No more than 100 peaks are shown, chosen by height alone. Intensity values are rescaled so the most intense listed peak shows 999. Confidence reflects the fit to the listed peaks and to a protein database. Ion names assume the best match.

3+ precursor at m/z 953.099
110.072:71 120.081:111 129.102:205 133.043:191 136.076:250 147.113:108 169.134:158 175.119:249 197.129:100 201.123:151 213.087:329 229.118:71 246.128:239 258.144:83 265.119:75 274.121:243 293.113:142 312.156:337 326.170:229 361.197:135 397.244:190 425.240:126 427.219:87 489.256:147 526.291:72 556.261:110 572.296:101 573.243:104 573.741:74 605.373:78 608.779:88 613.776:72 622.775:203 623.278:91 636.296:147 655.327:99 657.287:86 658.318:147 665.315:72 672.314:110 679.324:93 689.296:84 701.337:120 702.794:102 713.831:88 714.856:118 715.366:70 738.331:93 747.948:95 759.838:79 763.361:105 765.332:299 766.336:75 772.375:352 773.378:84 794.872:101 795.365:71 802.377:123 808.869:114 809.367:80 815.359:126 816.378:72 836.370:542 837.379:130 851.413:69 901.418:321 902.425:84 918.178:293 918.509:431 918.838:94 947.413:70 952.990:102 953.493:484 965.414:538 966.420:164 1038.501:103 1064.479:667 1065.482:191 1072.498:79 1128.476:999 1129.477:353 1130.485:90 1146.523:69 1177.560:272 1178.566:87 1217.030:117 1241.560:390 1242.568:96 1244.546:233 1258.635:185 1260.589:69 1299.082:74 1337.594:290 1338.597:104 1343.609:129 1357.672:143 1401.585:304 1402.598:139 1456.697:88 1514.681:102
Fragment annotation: 175.119 (y1) | 361.197 (y2) | 489.256 (y3) | 636.296 (y4) | 765.332 (y5) | 836.370 (y6) | 965.414 (y7) | 1128.476 (y8) | 1241.560 (y9) | 1401.585 (y10) | 1514.681 (y11) | 1217.030 (y19++) | 197.129 (b2) | 312.156 (b3) | 425.240 (b4) | 526.291 (b5) | 655.327 (b6) | 815.359 (b7) | 1072.498 (b9) | 1244.546 (b11) | 622.775 (b11++) | 1343.609 (b12) | 672.314 (b12++) | 1456.697 (b13) | 808.869 (b14++) | 572.296 (y4-CH4SO) | 701.337 (y5-CH4SO) | 772.375 (y6-CH4SO) | 901.418 (y7-CH4SO) | 1064.479 (y8-CH4SO) | 1177.560 (y9-CH4SO) | 1337.594 (y10-CH4SO) | 556.261 (b10-H2O++) | 613.776 (b11-H2O++) | 169.134 (a2) | 397.244 (a4) | 947.413 (prec-NH3+++) | 201.123 (int DI-CO) | 213.087 (int PD) | 229.118 (int DI) | 246.128 (int LC[Carbamidomethyl]-CO) | 258.144 (int KE) | 265.119 (int YE-CO) | 274.121 (int LC[Carbamidomethyl]) | 293.113 (int YE) | 326.170 (int PDI) | 427.219 (int PDIT) | 133.043 (imm C(cam)) | 136.076 (imm Y) | 623.278 (b11++ 13C) | 766.336 (y5 13C) | 773.378 (y6-CH4SO 13C) | 809.367 (b14++ 13C) | 837.379 (y6 13C) | 902.425 (y7-CH4SO 13C) | 966.420 (y7 13C) | 1065.482 (y8-CH4SO 13C) | 1129.477 (y8 13C) | 1130.485 (y8 13C2) | 1178.566 (y9-CH4SO 13C) | 1242.568 (y9 13C) | 1338.597 (y10-CH4SO 13C) | 1402.598 (y10 13C)
Possible sequences: {"VPDITEC[Carbamidomethyl]KEGDVLC[Carbamidomethyl]IYEAEM[Oxidation]QWR": "99%"}
Mods: carbamidomethylation on C7, carbamidomethylation on C14 and oxidation on M20; Molecular formula: C122H189N31O42S3; Calculated mass: 2856.2769 Da; Share of listed intensity explained: 73%; Bond coverage: 19 of 22; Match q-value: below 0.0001; Protein match: NADH dehydrogenase [ubiquinone] 1 beta subcomplex subunit 10 (Ndufb10, Q9DCS9); Species: Mus musculus; Neutral mass: 2856.275 Da; Residues whose order the peaks leave open: V1-P2, K8-E9, G10-D11

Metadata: Taxon: Mus musculus. enzyme=trypsin.